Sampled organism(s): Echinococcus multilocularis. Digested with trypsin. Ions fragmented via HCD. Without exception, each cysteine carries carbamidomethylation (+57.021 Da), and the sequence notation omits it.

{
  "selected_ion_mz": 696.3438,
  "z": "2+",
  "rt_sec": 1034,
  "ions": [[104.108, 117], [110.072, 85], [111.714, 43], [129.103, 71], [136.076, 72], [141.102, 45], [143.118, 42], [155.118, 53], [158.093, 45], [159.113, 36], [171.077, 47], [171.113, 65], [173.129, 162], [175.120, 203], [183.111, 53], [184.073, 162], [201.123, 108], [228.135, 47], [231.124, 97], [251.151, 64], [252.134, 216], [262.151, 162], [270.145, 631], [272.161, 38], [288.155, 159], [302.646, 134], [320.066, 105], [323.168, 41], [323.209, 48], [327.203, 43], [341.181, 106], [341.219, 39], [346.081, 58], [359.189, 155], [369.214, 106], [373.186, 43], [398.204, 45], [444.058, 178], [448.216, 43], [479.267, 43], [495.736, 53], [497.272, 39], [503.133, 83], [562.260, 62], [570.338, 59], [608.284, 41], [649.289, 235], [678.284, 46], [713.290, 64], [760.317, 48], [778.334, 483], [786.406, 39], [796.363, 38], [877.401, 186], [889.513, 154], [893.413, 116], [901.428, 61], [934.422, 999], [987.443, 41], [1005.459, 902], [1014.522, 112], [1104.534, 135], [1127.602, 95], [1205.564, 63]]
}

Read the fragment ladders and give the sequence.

Converting the precursor at m/z 696.3438 (2+) to neutral mass gives 1390.673 Da.

y ladder as read from the C-terminus, with water plus a proton (19.018) as the base:
y1 175.120: +156.102 = R
y2 262.151: +87.031 = S
y 448.216: +186.065 = perhaps W, or A + D, or E + G (order unknown)
y 562.260: +114.044 = N
y 649.289: +87.029 = S
y 778.334: +129.045 = E
y 877.401: +99.067 = V
y 934.422: +57.021 = G
y 1005.459: +71.037 = A
y 1104.534: +99.075 = V
y 1205.564: +101.030 = T
Gap from the last y ion to MH+: 186.12 = perhaps S + V (order unknown)

From these steps alone: <186.12>TVAGVESN<186.065>SR.

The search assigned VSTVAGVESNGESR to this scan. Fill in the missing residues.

186.12 = VS (calculated 186.100)
186.065 = GE (calculated 186.064)
Total: 1390.669 Da calculated, 1390.673 Da from the precursor.

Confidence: 0.99
What each peak is: 143.12 internal VA-CO, 158.09 y1-NH3, 159.11 a2, 171.11 internal VA, 173.13 internal TV-CO, 175.12 y1, 183.11 internal TV-H2O, 201.12 internal TV, 228.14 internal VAG, 262.15 y2, 270.15 b3-H2O, 272.16 internal TVA, 288.16 b3, 327.20 internal VAGV, 359.19 internal STVA, 369.21 b4-H2O, 373.19 y3-H2O, 448.22 y4, 497.27 b6-H2O, 562.26 y5, 649.29 y6, 760.32 y7-H2O, 778.33 y7, 877.40 y8, 934.42 y9, 987.44 y10-H2O, 1005.46 y10, 1104.53 y11, 1205.56 y12